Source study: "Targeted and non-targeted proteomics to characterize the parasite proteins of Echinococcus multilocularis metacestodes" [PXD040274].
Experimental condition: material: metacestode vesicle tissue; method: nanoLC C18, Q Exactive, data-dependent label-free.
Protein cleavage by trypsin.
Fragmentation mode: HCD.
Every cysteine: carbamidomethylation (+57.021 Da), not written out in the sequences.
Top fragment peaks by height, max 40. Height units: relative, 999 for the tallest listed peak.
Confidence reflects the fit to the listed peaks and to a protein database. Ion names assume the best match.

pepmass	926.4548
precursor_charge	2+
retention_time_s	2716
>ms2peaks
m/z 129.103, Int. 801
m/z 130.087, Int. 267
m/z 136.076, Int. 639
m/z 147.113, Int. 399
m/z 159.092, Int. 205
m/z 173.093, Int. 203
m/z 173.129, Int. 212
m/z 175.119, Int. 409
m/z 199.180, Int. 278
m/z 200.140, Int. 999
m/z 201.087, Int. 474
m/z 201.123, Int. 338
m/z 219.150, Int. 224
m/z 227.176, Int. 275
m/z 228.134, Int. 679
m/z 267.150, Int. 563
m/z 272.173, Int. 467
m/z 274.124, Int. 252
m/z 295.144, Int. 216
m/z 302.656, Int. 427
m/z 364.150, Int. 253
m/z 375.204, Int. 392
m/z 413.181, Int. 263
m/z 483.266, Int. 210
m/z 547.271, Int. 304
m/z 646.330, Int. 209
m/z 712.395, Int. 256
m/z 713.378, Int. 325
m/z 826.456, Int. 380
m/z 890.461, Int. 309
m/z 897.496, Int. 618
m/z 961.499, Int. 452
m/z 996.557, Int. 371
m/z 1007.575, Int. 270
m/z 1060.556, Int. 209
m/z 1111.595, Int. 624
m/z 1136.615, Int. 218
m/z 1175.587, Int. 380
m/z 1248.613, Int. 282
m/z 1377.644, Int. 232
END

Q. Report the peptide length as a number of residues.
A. It contains 17 residues.

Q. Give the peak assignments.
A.
175.119  y1 +R
272.173  y2 +P
547.271  y5 +GAM(ox)
646.330  y6 +V
890.461  y8 +LM
961.499  y9 +A
1060.556  y10 +V
1175.587  y11 +D
201.087  b2 +EA
483.266  y5-CH4SO
713.378  y7-CH4SO
826.456  y8-CH4SO
897.496  y9-CH4SO
1111.595  y11-CH4SO
173.093  a2
228.134  VGA internal
364.150  FTD internal

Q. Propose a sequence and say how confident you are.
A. EAFTDIDVALMVGAM(ox)PR
Confidence in the match: 98%

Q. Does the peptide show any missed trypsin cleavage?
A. Missed cleavages: none.

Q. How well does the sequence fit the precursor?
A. Error in ppm: +2.4 (calculated m/z 926.4526).

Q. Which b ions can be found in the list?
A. b2.

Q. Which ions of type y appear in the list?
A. y1, y2, y5, y6, y8, y9, y10 and y11.